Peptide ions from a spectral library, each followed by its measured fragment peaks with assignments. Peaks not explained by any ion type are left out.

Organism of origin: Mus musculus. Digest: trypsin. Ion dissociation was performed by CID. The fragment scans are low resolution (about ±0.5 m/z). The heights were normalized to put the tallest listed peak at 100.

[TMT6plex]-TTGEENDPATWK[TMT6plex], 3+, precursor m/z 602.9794
- 332.4=14 "y3++"
- 376.4=73 "y1"
- 377.3=12 "y1 13C"
- 416.4=36 "y5++"
- 537.3=10 "b8++"
- 562.4=58 "y2"
- 563.5=6 "y2 13C"
- 572.9=33 "b9++"
- 597.0=86 "precursor-H2O+++"
- 623.4=71 "b10++"
- 663.4=11 "y3"
- 707.5=100 "b11-H2O++"
- 716.3=13 "b11++"
- 831.6=8 "y5"
- 976.6=44 "b7"
- 1144.7=9 "b9"
ID confidence: almost certain, 99%

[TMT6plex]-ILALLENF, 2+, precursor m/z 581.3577
- 263.0=6 "y2-NH3"
- 280.1=6 "y2"
- 408.9=7 "y3"
- 456.1=15 "b2"
- 499.1=38 "a3"
- 522.0=9 "y4"
- 527.2=10 "b3"
- 572.2=100 "precursor-H2O++"
- 617.3=20 "y5-H2O"
- 640.4=16 "b4"
- 689.3=5 "y6-NH3"
- 706.2=6 "y6"
- 753.4=21 "b5"
- 882.4=16 "b6"
ID confidence: highly likely, 95%

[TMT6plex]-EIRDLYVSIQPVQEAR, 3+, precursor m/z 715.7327
- 510.3=13 "b6++"
- 603.6=65 "b8++"
- 659.8=30 "b9++"
- 699.2=100 "y6"
- 709.7=64 "precursor-H2O+++"
- 723.8=46 "b10++"
- 822.2=15 "b12++"
- 827.3=37 "y7"
- 828.3=19 "y7 13C"
- 894.4=23 "y15++"
- 951.0=54 "b14++"
- 1027.4=13 "y9"
ID confidence: highly likely, 95%

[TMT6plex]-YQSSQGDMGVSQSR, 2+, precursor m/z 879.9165
- 365.3=2 "a1"
- 393.3=8 "b1"
- 477.3=5 "y4"
- 493.2=3 "a2"
- 521.3=10 "b2"
- 608.2=7 "b3"
- 633.2=5 "y6"
- 695.3=5 "b4"
- 746.3=3 "y7-H2O"
- 764.3=99 "y7"
- 765.3=11 "y7 13C"
- 823.3=9 "b5"
- 862.2=8 "b6-H2O or y8-NH3"
- 871.2=52 "precursor-H2O++"
- 936.3=8 "y9"
- 995.5=100 "b7"
- 1064.3=3 "y10"
- 1126.4=8 "b8"
- 1127.4=1 "b8 13C"
- 1151.6=12 "y11"
- 1183.5=5 "b9"
- 1184.6=2 "b9 13C"
- 1238.6=13 "y12"
- 1239.7=3 "y12 13C"
- 1282.6=14 "b10"
- 1283.5=3 "b10 13C"
- 1349.5=5 "y13-NH3"
- 1366.6=11 "y13"
- 1367.6=3 "y13 13C"
- 1369.6=2 "b11"
- 1584.7=4 "b13"
- 1585.8=1 "b13 13C"
ID confidence: almost certain, 99%

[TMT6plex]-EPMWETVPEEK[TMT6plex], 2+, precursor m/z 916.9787
- 331.3=7 "a1"
- 359.3=17 "b1"
- 376.3=11 "y1"
- 505.3=10 "y2"
- 559.3=4 "a3"
- 587.2=8 "b3"
- 731.5=100 "y4"
- 745.4=6 "a4"
- 773.3=12 "b4"
- 830.5=8 "y5"
- 902.4=20 "b5"
- 908.2=25 "precursor-H2O++"
- 931.6=18 "y6"
- 1003.5=11 "b6"
- 1004.6=4 "b6 13C"
- 1042.5=7 "y7-H2O"
- 1060.6=11 "y7"
- 1074.6=4 "a7"
- 1102.6=51 "b7"
- 1246.6=10 "y8"
- 1328.7=9 "b9"
- 1457.6=8 "b10"
- 1458.5=4 "b10 13C"
- 1474.7=45 "y10"
- 1475.8=9 "y10 13C"
ID confidence: almost certain, 99%